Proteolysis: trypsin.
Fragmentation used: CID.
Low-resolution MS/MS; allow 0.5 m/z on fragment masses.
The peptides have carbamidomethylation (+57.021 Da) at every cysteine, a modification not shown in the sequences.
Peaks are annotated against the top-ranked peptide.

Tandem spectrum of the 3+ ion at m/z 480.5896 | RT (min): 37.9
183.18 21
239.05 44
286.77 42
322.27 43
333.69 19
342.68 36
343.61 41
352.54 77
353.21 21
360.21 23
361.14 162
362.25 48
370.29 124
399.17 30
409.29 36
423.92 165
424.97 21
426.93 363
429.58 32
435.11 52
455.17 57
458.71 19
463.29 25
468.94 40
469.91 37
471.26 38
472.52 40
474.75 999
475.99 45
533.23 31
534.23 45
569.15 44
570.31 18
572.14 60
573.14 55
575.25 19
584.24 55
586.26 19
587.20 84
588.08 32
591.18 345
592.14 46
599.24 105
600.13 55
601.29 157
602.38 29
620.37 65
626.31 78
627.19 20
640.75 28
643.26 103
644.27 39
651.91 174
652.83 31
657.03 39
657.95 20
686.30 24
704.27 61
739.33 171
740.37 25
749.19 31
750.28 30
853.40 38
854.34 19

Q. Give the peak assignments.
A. 572.14 -> y4, 643.26 -> y5, 853.40 -> y7, 426.93 -> y7^2+, 601.29 -> y10^2+, 651.91 -> y11^2+, 239.05 -> b2, 587.20 -> b5, 739.33 -> y6-17, 370.29 -> y6-17^2+, 569.15 -> b5-18, 474.75 -> p-18^3+, 570.31 -> b5-18 iso1, 588.08 -> b5 iso1, 644.27 -> y5 iso1, 740.37 -> y6-17 iso1, 854.34 -> y7 iso1

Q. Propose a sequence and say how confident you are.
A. HTYGQPLAHFLR [almost certain, 99%]

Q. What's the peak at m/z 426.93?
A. The annotation at m/z 426.93 is y7^2+, which stands for the last 7 residues (PLAHFLR), charge 2+.

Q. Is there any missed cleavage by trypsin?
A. No missed sites.

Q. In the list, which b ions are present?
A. b2 and b5.

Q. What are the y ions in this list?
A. y4, y5, y7, y10 and y11.